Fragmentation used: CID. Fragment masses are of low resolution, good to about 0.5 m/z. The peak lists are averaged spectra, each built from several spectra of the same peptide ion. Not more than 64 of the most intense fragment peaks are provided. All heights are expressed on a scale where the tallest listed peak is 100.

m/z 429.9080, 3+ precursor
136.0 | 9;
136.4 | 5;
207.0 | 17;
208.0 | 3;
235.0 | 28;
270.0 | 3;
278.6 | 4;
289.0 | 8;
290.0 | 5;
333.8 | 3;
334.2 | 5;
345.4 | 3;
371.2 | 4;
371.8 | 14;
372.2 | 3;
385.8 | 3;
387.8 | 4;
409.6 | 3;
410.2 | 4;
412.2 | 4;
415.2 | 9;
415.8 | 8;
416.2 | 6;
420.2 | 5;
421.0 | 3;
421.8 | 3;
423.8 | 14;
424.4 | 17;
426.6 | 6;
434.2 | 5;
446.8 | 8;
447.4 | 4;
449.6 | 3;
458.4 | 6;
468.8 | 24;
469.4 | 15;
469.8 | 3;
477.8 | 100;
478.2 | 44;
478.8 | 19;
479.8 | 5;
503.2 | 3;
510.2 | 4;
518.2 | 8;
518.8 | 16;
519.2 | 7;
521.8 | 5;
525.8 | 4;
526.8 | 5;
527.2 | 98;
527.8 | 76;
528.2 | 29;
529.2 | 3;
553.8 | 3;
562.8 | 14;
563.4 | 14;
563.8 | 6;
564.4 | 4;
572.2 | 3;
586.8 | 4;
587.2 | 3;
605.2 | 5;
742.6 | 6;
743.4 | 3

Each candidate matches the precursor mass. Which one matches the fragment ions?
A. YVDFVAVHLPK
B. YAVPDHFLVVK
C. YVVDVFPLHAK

Best fit: B
Matched b and y ions per candidate: 1 for A, 12 for B and 2 for C.

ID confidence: 99%
What each peak is: 136.0 immonium Y | 235.0 b2+ | 334.2 b3+ | 345.4 y3+ | 371.8 y6++ | 415.8 b7++ | 458.4 y4+ | 468.8 y8-H2O++ | 477.8 y8++ | 518.8 y9-NH3++ or y9-H2O++ | 527.2 y9++ | 742.6 y6+ | 743.4 y6+ isotope